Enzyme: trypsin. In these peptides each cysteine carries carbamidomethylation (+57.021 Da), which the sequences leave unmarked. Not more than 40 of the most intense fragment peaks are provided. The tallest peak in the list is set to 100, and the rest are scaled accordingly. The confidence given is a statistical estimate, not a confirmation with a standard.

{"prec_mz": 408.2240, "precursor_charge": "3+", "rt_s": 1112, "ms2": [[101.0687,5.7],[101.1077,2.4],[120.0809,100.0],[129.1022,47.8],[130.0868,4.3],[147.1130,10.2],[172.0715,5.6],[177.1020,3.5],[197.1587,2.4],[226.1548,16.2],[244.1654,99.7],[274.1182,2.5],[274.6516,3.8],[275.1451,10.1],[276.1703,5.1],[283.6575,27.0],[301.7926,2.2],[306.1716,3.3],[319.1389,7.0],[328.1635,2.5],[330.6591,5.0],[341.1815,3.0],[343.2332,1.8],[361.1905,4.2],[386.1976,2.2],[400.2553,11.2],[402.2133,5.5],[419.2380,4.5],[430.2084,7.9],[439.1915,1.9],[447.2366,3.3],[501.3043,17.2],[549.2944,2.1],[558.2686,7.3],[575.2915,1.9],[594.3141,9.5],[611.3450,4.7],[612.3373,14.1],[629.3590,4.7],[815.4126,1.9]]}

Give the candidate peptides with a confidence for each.
FKNGFQTGVPK
ID confidence: 99%

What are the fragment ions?
101.1077 is imm. K; 120.0809 is imm. F; 129.1022 is y1-H2O; 130.0868 is y1-NH3; 147.1130 is y1; 172.0715 is internal NG; 226.1548 is y2-H2O; 244.1654 is y2; 276.1703 is b2; 319.1389 is internal NGF; 343.2332 is y3; 400.2553 is y4; 419.2380 is a4; 430.2084 is b4-NH3; 447.2366 is b4; 501.3043 is y5; 611.3450 is y6-H2O; 612.3373 is y6-NH3; 629.3590 is y6